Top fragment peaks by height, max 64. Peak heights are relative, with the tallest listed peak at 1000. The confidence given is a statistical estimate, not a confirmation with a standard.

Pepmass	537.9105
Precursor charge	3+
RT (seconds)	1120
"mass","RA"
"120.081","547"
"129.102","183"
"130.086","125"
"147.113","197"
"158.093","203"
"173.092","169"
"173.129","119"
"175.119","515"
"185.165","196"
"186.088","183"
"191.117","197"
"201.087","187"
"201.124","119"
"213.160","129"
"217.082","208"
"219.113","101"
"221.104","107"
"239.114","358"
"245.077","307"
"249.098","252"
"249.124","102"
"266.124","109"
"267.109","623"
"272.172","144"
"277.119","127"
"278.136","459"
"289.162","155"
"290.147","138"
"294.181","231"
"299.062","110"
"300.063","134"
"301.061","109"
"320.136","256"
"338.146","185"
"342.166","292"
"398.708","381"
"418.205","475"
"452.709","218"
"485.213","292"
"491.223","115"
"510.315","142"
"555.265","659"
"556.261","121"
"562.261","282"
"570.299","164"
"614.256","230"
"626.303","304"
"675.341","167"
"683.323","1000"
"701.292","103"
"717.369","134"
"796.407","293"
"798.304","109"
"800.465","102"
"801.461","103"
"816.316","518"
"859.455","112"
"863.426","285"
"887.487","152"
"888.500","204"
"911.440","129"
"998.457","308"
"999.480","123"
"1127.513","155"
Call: HEAFESDLGAHQDR
Confidence: high
Elemental formula: C67H98N22O25
Theoretical neutral mass: 1610.7073 Da
Precursor mass error: +1.4 ppm
Share of listed intensity explained: 68%
Bond coverage: 12 of 13
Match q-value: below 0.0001
Precursor neutral mass: 1610.710 Da
Order not shown by the fragments: H1-E2
Fragment ions: 683.323 is y6, 555.265 is y4, 267.109 is b2, 120.081 is Imm-F, 816.316 is b7, 175.119 is y1, 418.205 is y3, 278.136 is y4++, 398.708 is y7++, 239.114 is a2, 998.457 is y9, 626.303 is y5, 796.407 is y7, 485.213 is b4, 342.166 is y6++, 320.136 is b3-H2O, 249.098 is b2-H2O, 614.256 is b5, 217.082 is int(ES), 158.093 is y1-NH3, 191.117 is int(AF-CO), 201.087 is int(EA), 338.146 is b3, 173.092 is int(EA-CO), 1127.513 is y10, 290.147 is y2, 911.440 is y8, 277.119 is int(FE), 491.223 is y9-NH3++, 266.124 is int(HQ), 798.304 is b7-H2O, 701.292 is b6, 249.124 is int(FE-CO), 219.113 is int(AF)

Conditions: Protease: trypsin. Fragmentation = HCD.